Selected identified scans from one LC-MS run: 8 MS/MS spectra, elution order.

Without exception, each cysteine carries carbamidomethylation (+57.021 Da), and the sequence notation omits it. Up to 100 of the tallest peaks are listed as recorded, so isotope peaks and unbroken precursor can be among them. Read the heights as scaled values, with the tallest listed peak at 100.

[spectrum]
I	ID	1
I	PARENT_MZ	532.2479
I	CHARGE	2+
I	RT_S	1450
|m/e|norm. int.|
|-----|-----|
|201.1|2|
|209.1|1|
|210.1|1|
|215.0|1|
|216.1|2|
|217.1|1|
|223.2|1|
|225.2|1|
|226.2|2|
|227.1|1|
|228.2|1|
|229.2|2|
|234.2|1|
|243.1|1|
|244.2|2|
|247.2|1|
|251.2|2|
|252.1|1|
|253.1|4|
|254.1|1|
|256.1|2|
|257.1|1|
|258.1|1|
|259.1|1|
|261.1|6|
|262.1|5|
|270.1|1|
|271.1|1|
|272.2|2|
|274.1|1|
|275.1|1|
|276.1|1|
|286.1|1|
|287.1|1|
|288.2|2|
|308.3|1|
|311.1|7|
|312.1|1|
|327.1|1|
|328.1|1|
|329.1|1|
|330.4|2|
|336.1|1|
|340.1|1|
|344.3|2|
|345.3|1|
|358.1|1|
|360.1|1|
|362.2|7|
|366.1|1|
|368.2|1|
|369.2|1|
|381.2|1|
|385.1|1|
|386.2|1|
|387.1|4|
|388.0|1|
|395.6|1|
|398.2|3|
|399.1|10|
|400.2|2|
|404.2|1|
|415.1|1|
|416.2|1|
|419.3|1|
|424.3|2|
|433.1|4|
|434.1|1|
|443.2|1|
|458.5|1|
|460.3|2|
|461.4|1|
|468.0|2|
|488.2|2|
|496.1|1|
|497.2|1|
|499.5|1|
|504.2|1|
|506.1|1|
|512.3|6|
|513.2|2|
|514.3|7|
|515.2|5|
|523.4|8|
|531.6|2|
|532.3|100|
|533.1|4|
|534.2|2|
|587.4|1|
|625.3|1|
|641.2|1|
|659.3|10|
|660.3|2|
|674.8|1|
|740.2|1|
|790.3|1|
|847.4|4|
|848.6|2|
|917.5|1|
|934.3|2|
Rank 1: ESGMFLHDK
Assignment confidence: confident
Formula: C46H70N12O15S
Theoretical neutral mass: 1062.4804 Da
Bonds covered: 6 of 8
Species: Bacillus subtilis
Order not fixed by the main ion series: E1-S2, D8-K9
Marked peaks: b3-18 256.1, y2 262.1, b3 274.1, y3-18 381.2, b4-18 387.1, b4-18 iso1 388.0, y3 399.1, y3 iso1 400.2, y4 512.3, y4 iso1 513.2, p-18(2+) 523.4, y5 659.3, y5 iso1 660.3, y6 790.3, y7 847.4

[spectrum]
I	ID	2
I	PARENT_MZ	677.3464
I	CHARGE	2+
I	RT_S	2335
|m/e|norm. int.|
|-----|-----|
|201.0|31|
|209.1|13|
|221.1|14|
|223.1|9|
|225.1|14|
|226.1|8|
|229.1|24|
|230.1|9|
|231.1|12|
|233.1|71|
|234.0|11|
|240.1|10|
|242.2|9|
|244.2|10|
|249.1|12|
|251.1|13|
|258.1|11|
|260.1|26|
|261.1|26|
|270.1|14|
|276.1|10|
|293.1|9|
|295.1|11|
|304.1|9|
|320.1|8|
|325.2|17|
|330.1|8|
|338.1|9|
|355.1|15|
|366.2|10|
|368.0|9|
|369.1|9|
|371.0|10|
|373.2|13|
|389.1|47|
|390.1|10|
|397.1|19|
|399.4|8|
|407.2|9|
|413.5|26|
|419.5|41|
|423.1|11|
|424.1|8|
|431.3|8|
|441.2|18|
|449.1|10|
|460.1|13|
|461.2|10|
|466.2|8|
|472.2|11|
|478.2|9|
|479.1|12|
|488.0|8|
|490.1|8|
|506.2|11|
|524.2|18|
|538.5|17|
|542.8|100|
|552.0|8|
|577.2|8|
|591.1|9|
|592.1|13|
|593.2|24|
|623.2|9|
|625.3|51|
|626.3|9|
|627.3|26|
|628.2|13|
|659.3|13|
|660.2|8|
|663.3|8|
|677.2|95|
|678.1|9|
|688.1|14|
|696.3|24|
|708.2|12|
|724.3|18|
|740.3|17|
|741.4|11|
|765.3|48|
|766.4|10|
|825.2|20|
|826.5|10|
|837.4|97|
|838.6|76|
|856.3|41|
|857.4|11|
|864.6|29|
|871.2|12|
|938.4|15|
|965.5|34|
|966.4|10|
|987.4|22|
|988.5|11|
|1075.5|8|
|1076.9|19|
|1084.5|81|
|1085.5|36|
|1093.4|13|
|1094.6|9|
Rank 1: GIVPMCAPMHIK
Assignment confidence: confident
Formula: C59H100N16O14S3
Theoretical neutral mass: 1352.6767 Da
Bonds covered: 7 of 11
Species: Bacillus subtilis
Order not fixed by the main ion series: G1-V3, P8-M9, I11-K12
Marked peaks: a3 or y2-18 242.2, y2 260.1, b3 270.1, y3 397.1, y9(2+) 542.8, y5 625.3, y5 iso1 626.3, y6 696.3, y7 856.3, y7 iso1 857.4, y8 987.4, y8 iso1 988.5, y9 1084.5, y9 iso1 1085.5

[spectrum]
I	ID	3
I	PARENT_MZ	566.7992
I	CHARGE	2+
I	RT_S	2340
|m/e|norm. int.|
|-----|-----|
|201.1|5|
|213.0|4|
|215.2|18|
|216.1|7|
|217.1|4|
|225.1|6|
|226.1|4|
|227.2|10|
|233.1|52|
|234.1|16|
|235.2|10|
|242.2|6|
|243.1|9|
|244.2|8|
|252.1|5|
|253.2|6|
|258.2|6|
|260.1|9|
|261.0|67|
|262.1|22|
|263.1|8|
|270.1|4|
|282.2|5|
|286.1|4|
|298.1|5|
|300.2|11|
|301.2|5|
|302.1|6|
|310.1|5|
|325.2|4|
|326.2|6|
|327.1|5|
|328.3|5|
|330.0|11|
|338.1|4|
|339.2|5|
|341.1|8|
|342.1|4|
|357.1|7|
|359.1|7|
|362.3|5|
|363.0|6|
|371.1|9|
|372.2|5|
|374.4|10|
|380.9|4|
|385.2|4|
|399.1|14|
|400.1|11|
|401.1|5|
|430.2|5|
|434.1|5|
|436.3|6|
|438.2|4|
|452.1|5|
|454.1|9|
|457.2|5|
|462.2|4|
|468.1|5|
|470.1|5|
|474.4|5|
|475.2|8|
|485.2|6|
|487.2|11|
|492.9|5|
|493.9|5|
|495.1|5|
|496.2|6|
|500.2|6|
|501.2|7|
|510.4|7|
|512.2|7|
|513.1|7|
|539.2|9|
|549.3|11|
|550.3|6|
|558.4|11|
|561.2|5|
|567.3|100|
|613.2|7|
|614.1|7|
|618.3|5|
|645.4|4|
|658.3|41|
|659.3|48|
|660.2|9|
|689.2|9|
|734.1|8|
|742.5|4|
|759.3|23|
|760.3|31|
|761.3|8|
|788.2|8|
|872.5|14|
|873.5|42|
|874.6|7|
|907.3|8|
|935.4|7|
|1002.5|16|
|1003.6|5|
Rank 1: MEITPSDVIK
Assignment confidence: confident
Formula: C49H85N11O17S
Theoretical neutral mass: 1131.5846 Da
Bonds covered: 7 of 9
Species: Bacillus subtilis
Order not fixed by the main ion series: M1-E2, I9-K10
Marked peaks: a2 233.1, y2-18 242.2, b2-18 or y2-17 243.1, y2 260.1, b2 261.0, y3-18 341.1, y3 359.1, y4 474.4, b4 475.2, y5 561.2, y6 658.3, b6 659.3, b6 iso1 660.2, y7 759.3, y8 872.5, b8 873.5, b8 iso1 874.6

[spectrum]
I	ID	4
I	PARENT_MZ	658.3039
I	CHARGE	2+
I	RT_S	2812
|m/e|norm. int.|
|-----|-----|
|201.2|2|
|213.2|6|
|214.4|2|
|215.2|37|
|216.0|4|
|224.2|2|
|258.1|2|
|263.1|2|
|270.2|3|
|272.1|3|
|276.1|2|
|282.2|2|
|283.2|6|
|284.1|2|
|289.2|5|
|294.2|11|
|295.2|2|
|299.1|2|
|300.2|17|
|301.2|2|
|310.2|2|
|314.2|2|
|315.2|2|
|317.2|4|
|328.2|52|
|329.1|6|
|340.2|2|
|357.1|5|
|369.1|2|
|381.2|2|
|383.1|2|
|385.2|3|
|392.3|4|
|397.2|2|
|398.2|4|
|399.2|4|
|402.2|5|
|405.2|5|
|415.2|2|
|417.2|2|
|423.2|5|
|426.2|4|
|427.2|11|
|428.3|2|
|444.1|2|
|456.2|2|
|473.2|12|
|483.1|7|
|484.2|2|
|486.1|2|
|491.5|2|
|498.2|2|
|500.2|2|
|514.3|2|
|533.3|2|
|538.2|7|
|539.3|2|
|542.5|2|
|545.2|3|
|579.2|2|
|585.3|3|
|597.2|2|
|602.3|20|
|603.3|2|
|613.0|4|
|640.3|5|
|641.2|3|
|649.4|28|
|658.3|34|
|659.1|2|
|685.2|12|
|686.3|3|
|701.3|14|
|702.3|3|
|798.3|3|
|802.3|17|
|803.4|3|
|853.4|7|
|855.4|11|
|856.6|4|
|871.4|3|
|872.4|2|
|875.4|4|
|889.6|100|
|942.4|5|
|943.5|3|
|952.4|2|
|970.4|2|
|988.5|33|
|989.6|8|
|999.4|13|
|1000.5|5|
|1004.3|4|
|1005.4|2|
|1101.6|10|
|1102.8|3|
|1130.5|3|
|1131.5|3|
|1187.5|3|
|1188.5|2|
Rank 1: QGMGSGLFDEFK
Assignment confidence: confident
Formula: C58H86N14O19S
Theoretical neutral mass: 1314.5914 Da
Bonds covered: 10 of 11
Species: Bacillus subtilis
Order not fixed by the main ion series: F11-K12
Marked peaks: y2 294.2, b3-17 300.2, b3 317.2, b4-17 357.1, y3-18 405.2, y3 423.2, b5-17 444.1, y4 538.2, y4 iso1 539.3, p-18(2+) 649.4, y5 685.2, y5 iso1 686.3, y6 798.3, y7 855.4, b9-18 875.4, y8 942.4, y8 iso1 943.5, y9 999.4, y9 iso1 1000.5, b10-18 1004.3, y10 1130.5, y10 iso1 1131.5, y11 1187.5, y11 iso1 1188.5

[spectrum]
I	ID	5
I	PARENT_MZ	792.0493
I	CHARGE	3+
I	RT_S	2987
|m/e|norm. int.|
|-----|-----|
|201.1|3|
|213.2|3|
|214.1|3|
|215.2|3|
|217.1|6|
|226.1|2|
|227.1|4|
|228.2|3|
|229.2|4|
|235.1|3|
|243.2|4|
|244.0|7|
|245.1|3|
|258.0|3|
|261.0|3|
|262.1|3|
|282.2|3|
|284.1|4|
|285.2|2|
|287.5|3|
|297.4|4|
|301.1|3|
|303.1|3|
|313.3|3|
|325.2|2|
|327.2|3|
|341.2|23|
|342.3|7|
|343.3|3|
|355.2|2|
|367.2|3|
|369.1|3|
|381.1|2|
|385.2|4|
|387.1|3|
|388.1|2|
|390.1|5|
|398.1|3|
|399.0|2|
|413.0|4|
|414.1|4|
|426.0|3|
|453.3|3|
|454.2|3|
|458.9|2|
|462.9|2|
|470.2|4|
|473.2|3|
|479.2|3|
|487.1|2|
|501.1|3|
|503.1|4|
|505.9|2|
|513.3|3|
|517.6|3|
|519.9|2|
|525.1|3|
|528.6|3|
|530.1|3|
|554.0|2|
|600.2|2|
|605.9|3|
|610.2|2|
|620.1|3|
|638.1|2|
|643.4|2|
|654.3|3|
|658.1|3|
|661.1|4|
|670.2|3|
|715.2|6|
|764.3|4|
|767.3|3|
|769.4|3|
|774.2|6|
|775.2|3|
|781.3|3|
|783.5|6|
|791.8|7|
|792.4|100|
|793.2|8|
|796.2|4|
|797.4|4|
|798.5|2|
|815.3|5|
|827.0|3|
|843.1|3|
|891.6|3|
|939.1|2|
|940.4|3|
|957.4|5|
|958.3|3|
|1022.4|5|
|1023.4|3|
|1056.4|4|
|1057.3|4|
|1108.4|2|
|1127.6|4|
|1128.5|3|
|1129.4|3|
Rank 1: SEMEELGMGGILAVNQGSTEPPK
Assignment confidence: confident
Formula: C99H164N26O37S2
Theoretical neutral mass: 2373.1192 Da
Bonds covered: 6 of 22
Species: Bacillus subtilis
Order not fixed by the main ion series: S1-E2, M3-L12, A13-V14, N15-T19, P22-K23
Marked peaks: b2 217.1, y2-18 226.1, y2 244.0, y3 341.2, y4 470.2, y9 957.4, y9 iso1 958.3, y11 1127.6, y11 iso1 1128.5

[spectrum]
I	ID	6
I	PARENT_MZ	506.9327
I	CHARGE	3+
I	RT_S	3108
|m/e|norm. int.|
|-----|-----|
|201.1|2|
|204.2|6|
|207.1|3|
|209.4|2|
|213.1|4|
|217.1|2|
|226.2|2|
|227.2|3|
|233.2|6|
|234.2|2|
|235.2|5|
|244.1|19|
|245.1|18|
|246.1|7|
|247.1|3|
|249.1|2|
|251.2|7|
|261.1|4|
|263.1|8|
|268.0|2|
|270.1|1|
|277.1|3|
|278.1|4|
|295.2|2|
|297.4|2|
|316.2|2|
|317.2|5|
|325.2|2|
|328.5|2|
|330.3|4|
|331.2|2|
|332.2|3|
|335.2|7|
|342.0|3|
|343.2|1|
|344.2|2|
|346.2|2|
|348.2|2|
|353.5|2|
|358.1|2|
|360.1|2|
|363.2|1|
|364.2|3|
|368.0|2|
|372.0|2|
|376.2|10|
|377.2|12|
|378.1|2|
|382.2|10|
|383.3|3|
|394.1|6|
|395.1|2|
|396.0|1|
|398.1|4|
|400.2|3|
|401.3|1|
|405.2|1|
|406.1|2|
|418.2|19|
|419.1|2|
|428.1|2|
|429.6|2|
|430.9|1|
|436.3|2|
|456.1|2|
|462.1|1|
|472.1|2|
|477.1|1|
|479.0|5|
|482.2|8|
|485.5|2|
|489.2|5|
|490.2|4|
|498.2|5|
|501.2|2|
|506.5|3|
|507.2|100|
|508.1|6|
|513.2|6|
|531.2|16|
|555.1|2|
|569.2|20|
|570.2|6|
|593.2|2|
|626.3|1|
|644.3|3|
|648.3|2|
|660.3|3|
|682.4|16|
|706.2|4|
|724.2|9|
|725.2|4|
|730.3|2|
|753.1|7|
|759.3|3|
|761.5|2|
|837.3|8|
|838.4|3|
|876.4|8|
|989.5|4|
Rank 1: IHMPTSGLLSFMGK
Assignment confidence: confident
Formula: C68H111N17O18S2
Theoretical neutral mass: 1517.7734 Da
Bonds covered: 8 of 13
Species: Bacillus subtilis
Order not fixed by the main ion series: I1-H2, P4-G7, G13-K14
Marked peaks: y2 204.2, b2 251.2, y3-18 317.2, y3 335.2, b3-18 364.2, b3 382.2, b3 iso1 383.3, y7(2+) 398.1, y8-17(2+) or y8-18(2+) 418.2, y4 482.2, p-18(3+) 501.2, y5 569.2, y5 iso1 570.2, y6 682.4, b7 724.2, b7 iso1 725.2, b8 837.3, b8 iso1 838.4

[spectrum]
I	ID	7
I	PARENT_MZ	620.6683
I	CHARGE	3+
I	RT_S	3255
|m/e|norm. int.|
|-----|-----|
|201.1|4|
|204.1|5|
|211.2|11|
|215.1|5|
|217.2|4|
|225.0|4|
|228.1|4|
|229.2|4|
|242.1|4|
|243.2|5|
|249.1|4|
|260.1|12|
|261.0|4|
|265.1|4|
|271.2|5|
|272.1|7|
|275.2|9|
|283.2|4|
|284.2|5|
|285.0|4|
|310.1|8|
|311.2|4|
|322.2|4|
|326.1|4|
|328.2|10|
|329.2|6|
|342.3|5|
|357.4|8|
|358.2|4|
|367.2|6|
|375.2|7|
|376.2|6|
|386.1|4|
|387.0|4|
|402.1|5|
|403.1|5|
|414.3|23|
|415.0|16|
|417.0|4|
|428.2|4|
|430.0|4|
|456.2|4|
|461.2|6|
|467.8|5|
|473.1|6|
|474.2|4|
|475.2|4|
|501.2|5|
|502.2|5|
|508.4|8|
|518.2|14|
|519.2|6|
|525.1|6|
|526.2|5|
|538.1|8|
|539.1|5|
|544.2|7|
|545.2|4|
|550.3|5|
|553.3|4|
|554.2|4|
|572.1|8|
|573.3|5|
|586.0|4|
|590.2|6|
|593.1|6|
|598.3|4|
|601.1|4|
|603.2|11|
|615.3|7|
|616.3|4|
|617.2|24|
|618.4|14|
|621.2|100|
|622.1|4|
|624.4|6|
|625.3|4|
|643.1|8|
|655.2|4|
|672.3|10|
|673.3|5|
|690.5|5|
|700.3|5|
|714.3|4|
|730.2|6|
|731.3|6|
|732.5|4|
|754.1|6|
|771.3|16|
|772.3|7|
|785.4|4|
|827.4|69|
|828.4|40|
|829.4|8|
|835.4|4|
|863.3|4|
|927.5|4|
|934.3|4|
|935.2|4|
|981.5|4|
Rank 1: VAAGAMAAAGYVPIVGWAGK
Assignment confidence: confident
Formula: C86H134N22O22S
Theoretical neutral mass: 1858.9764 Da
Bonds covered: 9 of 19
Species: Bacillus subtilis
Order not fixed by the main ion series: V1-A3, G4-A9, Y11-V12, P13-I14, G19-K20
Marked peaks: y2 204.1, b3 242.1, y3 275.2, y8(2+) 414.3, y4 461.2, b12-18(2+) 508.4, y5 518.2, y5 iso1 519.2, a7 544.2, y6 617.2, b9 714.3, b10 771.3, b10 iso1 772.3, y8 827.4, y8 iso1 828.4

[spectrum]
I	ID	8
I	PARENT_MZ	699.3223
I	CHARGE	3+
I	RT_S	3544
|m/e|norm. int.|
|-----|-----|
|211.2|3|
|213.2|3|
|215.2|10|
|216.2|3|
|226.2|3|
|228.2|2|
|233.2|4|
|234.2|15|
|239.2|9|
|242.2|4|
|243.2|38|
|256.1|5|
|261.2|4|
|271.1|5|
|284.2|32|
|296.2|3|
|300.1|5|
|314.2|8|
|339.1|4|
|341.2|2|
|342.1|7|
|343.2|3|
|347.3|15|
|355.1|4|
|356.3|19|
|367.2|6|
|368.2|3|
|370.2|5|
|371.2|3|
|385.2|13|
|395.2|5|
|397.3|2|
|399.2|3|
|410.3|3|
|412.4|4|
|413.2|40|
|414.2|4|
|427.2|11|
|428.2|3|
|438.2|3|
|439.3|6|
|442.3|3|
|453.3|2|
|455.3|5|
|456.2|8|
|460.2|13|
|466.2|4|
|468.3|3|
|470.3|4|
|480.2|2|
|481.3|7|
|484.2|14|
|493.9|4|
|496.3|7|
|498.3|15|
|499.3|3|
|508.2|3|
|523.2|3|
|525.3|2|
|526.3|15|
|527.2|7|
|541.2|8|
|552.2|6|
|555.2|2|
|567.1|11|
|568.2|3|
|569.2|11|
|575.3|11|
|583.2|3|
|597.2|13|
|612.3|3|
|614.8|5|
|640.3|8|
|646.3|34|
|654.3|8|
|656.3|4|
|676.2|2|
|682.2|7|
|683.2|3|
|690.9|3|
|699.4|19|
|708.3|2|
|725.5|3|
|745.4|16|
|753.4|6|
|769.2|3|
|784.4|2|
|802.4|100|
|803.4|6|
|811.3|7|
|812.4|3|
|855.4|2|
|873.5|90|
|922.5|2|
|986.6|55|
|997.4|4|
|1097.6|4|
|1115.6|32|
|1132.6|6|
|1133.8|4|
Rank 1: LFLQCVYETMEDAGYTR
Assignment confidence: probable
Formula: C92H138N22O30S2
Theoretical neutral mass: 2094.9391 Da
Bonds covered: 6 of 16
Species: Bacillus subtilis
Order not fixed by the main ion series: L1-F2, L3-M10, Y15-R17
Marked peaks: a2 233.2, b2-18 243.2, b2 261.2, y5(2+) 284.2, b3-18 356.3, y3 439.3, b4-18 484.2, y4 496.3, y5 567.1, y5 iso1 568.2, y6 682.2, y6 iso1 683.2, y7 811.3, y7 iso1 812.4

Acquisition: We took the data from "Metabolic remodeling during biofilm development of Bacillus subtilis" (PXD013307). Sampled organism(s): Bacillus subtilis subsp. subtilis NCIB 3610 = ATCC 6051 = DSM 10. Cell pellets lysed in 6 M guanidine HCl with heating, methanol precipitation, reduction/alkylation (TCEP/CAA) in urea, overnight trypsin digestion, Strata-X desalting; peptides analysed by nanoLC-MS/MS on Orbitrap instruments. Sample conditions: strain: NCIB 3610; material: pellicle biofilm cells; time: 32 h. The protease here was trypsin. How were the ions fragmented? By HCD. Expect fragment mass errors of up to 0.5 m/z.